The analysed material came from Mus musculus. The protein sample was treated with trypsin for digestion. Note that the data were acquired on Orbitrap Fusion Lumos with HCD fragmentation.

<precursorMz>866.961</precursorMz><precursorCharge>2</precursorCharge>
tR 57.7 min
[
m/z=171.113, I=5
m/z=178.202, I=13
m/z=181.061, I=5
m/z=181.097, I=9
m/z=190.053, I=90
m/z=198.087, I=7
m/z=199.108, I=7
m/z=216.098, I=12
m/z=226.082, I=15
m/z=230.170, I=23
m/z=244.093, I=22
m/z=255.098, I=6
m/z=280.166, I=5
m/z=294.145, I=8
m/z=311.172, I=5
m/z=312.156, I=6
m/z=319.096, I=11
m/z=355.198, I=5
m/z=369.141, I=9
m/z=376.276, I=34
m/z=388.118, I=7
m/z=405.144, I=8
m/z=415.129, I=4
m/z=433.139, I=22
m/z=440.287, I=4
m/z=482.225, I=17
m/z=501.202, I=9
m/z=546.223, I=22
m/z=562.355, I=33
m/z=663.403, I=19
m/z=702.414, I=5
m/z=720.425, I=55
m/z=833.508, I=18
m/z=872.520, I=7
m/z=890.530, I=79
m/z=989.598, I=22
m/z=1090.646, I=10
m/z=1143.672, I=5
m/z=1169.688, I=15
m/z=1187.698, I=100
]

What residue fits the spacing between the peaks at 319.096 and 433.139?
The gap amounts to 114.043; the matching residue is asparagine (N) at residue mass 114.043.

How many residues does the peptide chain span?
13 residues.

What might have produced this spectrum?
(ac)-M(ox)ENIPTVGLGTWK(tmt), 0.99

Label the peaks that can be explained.
  171.113 int(GL)
  181.097 int(PT-18)
  190.053 b1
  199.108 int(PT)
  216.098 int(EN-28)
  226.082 int(EN-18)
  230.170 cleaved tag
  244.093 int(EN)
  255.098 b2-64
  319.096 b2
  355.198 int(PTVG)
  369.141 b3-64
  376.276 y1
  405.144 a3
  415.129 b3-18
  433.139 b3
  482.225 b4-64
  546.223 b4
  562.355 y2
  663.403 y3
  702.414 y4-18
  720.425 y4
  833.508 y5
  872.520 y6-18
  890.530 y6
  989.598 y7
  1090.646 y8
  1169.688 y9-18
  1187.698 y9

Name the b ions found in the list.
b1, b2, b3 and b4.

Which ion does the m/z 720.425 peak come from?
The m/z 720.425 peak is y4, meaning the last 4 residues (GTWK), charge 1+.

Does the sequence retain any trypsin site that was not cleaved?
No, none.